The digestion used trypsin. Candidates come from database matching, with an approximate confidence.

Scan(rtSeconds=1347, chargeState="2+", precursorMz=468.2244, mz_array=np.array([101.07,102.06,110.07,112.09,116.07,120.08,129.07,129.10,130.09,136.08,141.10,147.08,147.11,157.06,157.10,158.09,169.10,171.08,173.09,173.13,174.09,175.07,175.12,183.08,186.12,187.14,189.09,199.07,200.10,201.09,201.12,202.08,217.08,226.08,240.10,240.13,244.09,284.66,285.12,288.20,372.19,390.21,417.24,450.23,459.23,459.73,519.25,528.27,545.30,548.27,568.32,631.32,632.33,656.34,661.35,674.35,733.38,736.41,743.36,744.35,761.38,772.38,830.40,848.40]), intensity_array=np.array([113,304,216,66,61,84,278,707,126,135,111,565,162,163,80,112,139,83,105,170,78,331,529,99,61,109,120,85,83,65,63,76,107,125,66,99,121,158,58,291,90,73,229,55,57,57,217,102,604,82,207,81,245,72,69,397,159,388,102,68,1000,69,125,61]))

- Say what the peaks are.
  175.12 → y1
288.20 → y2
417.24 → y3
545.30 → y4
674.35 → y5
761.38 → y6
848.40 → y7
175.07 → b2
158.09 → y1-NH3
528.27 → y4-NH3
656.34 → y5-H2O
743.36 → y6-H2O
744.35 → y6-NH3
372.19 → y6-H2O^2
830.40 → y7-H2O
157.06 → b2-H2O
244.09 → b3-H2O
147.08 → a2
189.09 → internal-SE-CO
199.07 → internal-SE-H2O
217.08 → internal-SE
101.07 → imm(Q)
102.06 → imm(E)
112.09 → imm(R-NH3)

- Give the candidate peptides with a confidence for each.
  * SSSEQELR - 0.99

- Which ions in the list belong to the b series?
  b2.

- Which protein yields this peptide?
  Endophilin-B1 (Sh3glb1, Q9JK48), residues 189 to 196.